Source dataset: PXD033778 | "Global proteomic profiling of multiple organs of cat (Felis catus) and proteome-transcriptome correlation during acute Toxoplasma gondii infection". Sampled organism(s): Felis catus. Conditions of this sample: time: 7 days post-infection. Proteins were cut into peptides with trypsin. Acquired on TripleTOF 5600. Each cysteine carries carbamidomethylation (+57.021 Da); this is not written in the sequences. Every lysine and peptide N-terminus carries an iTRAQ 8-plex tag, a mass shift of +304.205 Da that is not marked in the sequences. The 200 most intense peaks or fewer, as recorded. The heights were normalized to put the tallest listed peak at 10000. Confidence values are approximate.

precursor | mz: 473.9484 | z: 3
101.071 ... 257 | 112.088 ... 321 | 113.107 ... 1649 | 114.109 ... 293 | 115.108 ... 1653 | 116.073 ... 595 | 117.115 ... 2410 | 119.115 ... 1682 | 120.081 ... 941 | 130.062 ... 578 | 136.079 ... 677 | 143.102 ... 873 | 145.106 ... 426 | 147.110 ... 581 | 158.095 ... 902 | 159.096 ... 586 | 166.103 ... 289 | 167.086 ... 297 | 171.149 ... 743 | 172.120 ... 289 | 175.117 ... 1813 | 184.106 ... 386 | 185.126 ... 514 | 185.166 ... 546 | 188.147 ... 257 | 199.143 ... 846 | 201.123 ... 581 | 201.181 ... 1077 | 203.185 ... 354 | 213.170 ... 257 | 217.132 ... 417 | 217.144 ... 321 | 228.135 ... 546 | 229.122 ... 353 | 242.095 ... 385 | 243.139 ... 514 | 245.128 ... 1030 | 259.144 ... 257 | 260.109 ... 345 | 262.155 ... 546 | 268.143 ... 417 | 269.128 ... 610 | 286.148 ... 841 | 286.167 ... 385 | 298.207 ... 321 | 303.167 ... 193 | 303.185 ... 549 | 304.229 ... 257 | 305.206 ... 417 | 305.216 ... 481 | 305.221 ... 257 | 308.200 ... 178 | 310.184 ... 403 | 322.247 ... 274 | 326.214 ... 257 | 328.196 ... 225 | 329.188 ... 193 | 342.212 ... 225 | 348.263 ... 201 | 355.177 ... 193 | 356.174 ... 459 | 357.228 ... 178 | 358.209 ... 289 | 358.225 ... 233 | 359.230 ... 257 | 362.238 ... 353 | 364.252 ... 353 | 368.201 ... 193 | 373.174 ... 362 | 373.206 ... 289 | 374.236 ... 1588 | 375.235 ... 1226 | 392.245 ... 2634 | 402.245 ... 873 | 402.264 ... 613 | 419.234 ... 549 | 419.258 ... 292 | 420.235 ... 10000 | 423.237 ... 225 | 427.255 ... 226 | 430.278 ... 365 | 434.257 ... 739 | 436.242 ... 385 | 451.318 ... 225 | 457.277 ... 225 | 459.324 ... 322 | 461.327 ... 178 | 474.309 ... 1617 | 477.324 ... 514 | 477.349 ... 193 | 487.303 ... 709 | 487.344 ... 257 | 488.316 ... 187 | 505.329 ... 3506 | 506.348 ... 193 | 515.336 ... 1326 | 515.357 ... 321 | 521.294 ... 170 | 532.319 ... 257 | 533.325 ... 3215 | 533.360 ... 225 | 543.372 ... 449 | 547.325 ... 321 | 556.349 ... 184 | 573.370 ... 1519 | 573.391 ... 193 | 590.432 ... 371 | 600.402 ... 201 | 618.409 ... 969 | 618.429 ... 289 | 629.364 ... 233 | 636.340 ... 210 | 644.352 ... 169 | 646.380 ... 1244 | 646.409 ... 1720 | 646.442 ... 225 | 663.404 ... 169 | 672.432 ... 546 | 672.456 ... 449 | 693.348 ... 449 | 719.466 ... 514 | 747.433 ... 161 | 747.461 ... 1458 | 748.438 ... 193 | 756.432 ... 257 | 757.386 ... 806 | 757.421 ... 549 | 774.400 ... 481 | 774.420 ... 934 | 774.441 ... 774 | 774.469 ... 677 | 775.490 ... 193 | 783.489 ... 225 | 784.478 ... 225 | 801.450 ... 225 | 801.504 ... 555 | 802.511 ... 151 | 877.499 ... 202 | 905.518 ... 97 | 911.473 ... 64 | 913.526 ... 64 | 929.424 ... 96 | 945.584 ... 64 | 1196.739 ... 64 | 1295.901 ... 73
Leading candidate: DLIQMLVQR
Match confidence: confident, 99%
Theoretical neutral mass: 1418.8222 Da; Precursor error: +0.8 ppm; Backbone bonds with an ion: 7 of 8; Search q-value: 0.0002; Protein: DNA topoisomerase 2 (TOP2B, A0ABI7X2W7); Position in protein: 1091-1099; Observed mass: 1418.823 Da; Order taken from the database: V7-Q8
Peak identities: {"101.071": "imm Q", "112.088": "imm R-NH3", "113.107": "reporter", "114.109": "reporter", "115.108": "reporter", "117.115": "reporter", "119.115": "reporter", "158.095": "y1-NH3", "175.117": "y1", "228.135": "VQ internal", "260.109": "QM internal", "286.148": "y2-NH3", "392.245": "a1", "402.245": "y3", "420.235": "b1", "505.329": "a2", "515.336": "y4", "533.325": "b2", "618.409": "a3", "646.380": "y5", "646.409": "b3", "774.420": "y6", "774.469": "b4", "905.518": "b5"}